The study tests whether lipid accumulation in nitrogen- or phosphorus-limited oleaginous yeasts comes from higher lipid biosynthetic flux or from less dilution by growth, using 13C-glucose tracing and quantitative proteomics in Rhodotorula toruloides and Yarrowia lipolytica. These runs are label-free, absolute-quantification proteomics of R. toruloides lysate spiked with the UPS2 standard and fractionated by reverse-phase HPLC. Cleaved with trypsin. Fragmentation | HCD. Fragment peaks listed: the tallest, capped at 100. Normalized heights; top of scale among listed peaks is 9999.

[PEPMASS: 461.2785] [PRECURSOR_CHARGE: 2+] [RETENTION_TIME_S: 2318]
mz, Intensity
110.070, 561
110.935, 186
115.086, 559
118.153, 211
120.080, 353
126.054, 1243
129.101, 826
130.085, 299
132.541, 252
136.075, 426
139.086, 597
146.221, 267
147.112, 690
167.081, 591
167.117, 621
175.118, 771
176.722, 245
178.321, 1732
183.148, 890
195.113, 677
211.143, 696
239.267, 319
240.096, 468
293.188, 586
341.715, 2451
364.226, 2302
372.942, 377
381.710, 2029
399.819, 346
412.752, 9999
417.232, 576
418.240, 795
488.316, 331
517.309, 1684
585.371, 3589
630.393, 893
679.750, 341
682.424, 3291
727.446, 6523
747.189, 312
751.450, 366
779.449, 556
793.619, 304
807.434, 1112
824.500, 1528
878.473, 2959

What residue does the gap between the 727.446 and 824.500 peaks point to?
The interval measures 97.054 and matches proline (P), residue mass 97.053.

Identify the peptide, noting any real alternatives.
PPPIVAATR (prob. 0.99)

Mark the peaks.
175.118 y1
418.240 y4
517.309 y5
630.393 y6
727.446 y7
364.226 y7++
824.500 y8
412.752 y8++
195.113 b2
167.117 a2
183.148 internal PI-CO
211.143 internal PI

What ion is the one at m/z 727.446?
m/z 727.446: y7, the last 7 residues (PIVAATR), charge 1+.